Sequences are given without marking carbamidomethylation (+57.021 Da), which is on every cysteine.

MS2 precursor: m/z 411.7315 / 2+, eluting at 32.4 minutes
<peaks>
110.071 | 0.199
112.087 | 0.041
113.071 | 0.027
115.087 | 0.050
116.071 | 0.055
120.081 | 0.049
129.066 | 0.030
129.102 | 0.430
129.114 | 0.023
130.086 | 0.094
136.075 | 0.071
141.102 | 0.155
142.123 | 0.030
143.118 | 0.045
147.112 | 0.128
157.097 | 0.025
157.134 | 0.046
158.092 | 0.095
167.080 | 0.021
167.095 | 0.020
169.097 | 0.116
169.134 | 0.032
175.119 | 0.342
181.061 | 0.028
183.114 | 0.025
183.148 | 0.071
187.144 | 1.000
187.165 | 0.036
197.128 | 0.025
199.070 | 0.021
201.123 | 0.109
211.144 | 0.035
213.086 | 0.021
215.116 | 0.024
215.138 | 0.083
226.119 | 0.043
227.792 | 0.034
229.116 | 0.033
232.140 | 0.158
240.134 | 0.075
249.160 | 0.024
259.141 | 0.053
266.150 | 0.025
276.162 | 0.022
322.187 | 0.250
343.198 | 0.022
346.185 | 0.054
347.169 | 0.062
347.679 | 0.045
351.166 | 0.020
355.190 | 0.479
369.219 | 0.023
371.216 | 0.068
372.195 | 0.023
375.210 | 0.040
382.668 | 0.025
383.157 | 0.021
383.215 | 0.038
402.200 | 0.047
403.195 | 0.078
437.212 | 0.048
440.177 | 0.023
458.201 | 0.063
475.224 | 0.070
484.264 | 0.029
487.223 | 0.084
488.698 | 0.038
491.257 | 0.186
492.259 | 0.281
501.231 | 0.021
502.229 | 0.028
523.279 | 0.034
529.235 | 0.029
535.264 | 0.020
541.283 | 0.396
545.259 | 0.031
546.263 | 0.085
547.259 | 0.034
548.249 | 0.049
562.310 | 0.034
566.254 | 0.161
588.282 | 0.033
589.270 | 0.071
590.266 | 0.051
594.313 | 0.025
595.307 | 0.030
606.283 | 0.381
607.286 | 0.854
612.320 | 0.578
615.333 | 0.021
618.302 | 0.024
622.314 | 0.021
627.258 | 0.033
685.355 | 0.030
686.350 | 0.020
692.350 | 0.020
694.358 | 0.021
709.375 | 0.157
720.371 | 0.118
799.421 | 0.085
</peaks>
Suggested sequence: LPAGTAHR (confidence 0.99)
Elemental formula: C35H59N13O10
Mass error: -2.8 ppm
Share of listed intensity explained: 28%
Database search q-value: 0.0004
Protein match: Ribosomal RNA processing protein 1 homolog A (Rrp1, P56183)
Location: 324-331
Taxon: Mus musculus
Precursor neutral mass: 821.448 Da
Explained peaks: 110.071 imm H | 112.087 imm R-NH3 | 129.114 imm R | 158.092 y1-NH3 | 175.119 y1 | 183.148 a2 | 211.144 b2 | 226.119 internal PAG | 346.185 y7-H2O²⁺ | 355.190 y7²⁺ | 383.215 y3 | 484.264 y4 | 523.279 y5-H2O | 535.264 internal PAGTAH | 541.283 y5 | 594.313 y6-H2O | 612.320 y6 | 692.350 y7-NH3 | 709.375 y7
Apparently also in the isolation window: IKEDGAAAQDGR (3+, m/z 410.87): 232.140 y2 | 347.169 y3 | 475.224 y4 | 546.263 y5 | 685.355 b7

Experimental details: Species of origin: Mus musculus. The enzyme used for digestion was trypsin. Acquired on Orbitrap Exploris 480 with HCD.